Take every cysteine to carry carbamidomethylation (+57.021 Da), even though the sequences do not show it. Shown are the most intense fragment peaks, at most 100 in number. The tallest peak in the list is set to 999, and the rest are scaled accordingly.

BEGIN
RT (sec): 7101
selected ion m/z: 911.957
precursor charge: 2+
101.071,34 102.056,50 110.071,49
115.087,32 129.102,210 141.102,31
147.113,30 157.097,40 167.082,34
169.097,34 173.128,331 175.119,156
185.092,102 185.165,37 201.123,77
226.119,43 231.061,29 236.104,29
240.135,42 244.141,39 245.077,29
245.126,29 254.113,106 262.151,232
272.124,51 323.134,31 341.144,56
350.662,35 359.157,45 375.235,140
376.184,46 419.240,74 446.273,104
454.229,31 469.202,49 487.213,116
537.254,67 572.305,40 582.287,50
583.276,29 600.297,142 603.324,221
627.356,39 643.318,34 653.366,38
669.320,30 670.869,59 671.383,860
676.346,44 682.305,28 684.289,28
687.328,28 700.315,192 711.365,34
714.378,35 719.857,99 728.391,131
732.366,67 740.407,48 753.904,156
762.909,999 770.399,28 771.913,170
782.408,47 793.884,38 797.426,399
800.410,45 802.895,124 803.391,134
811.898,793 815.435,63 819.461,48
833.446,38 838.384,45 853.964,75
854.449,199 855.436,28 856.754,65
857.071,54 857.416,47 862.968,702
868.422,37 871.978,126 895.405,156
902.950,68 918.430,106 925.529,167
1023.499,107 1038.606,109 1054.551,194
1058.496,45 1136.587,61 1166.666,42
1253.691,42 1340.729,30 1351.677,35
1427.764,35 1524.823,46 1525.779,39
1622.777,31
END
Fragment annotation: 175.12 is y1 +R, 262.15 is y2 +S, 375.24 is y3 +I, 446.27 is y4 +A, 671.38 is y6 +PQ, 838.38 is y7 +S(ph), 895.41 is y8 +G, 1023.50 is y9 +K, 1136.59 is y10 +L, 1351.68 is y12 +SQ, 676.35 is y12++, 719.86 is y13++ +S, 1622.78 is y15 +PS, 811.90 is y15++, 201.12 is b2 +SL, 687.33 is b7, 800.41 is b8 +L, 244.14 is y2-H2O, 245.13 is y2-NH3, 653.37 is y6-H2O, 740.41 is y7-H3PO4, 797.43 is y8-H3PO4, 925.53 is y9-H3PO4, 1038.61 is y10-H3PO4, 1166.67 is y11-H3PO4, 1253.69 is y12-H3PO4, 627.36 is y12-H3PO4++, 1340.73 is y13-H3PO4, 670.87 is y13-H3PO4++, 1427.76 is y14-H3PO4, 714.38 is y14-H3PO4++, 1524.82 is y15-H3PO4, 762.91 is y15-H3PO4++, 802.90 is y15-H2O++, 803.39 is y15-NH3++, 819.46 is y16-H3PO4++, 454.23 is b5-H2O, 669.32 is b7-H2O, 782.41 is b8-H2O, 1054.55 is b11-H3PO4, 173.13 is a2, 862.97 is parent-H3PO4++, 902.95 is parent-H2O++, 157.10 is int PS-CO, 167.08 is int PS-H2O, 185.09 is int PS, 226.12 is int PQ, 254.11 is int PSS-H2O, 272.12 is int PSS, 359.16 is int PSSS, 487.21 is int PSSSQ, 600.30 is int PSSSQL, 101.07 is immonium Q
Candidates, best first:
#1 SLPSSSQLKGS(ph)PQAISR (99%)
PTMs: phosphorylation on S11 | Formula: C73H128N23O29P | Theoretical neutral mass: 1821.8986 Da | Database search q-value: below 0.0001 | From protein: Protein ELYS (AHCTF1, Q8WYP5) | Residues: 1150-1166 | Species: Homo sapiens | Measured neutral mass: 1821.899 Da | Order not fixed by the main ion series: S1-L2, P3-S4, S6-Q7, P12-Q13

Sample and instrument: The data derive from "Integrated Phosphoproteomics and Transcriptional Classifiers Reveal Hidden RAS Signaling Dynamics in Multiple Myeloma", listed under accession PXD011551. The sample originates from Homo sapiens. Recorded for this sample: health: multiple myeloma; strain: MM.1S; extract: phosphopeptide enrichment (Fe3+-IMAC). Digestion: trypsin. Instrument: Q Exactive Plus, HCD.